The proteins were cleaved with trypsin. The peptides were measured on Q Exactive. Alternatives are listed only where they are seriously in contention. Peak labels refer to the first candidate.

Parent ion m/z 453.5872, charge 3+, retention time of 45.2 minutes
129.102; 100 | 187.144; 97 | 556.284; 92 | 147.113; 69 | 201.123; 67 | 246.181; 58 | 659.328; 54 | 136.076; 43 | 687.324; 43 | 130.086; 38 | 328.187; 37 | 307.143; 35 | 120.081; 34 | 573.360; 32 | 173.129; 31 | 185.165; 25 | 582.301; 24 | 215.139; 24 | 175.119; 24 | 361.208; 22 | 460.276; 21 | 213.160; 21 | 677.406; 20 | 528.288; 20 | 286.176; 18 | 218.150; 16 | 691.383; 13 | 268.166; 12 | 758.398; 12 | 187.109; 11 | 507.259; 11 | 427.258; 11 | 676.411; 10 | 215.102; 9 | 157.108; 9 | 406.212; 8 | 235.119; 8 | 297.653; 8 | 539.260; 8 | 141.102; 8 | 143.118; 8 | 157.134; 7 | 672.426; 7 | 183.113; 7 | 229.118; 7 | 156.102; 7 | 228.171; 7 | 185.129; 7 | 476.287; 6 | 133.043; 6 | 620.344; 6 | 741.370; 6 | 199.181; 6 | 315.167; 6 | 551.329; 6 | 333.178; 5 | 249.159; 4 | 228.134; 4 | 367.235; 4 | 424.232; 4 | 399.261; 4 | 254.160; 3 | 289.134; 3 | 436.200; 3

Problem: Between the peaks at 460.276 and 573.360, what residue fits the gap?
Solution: That is a gap of 113.084, so it matches leucine or isoleucine (L/I) (residue mass 113.084).

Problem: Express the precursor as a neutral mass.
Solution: Computed: 1357.740 Da. Method: (m/z − 1.00728) × 3.

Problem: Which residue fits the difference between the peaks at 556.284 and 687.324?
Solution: The gap is 131.040, which matches methionine (M), residue mass 131.040.

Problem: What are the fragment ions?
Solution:
y1-H2O: 129.102
y1-NH3: 130.086
y1: 147.113
y2-H2O: 228.171
y2: 246.181
b2: 254.160
int(IVD): 328.187
y3: 361.208
b4-H2O: 424.232
int(VIVD): 427.258
y4: 460.276
a5: 528.288
b5-NH3: 539.260
b5: 556.284
y5: 573.360
a6: 659.328
y6: 672.426
b6: 687.324

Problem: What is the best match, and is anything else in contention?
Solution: RPTSNMVIVDVK 0.99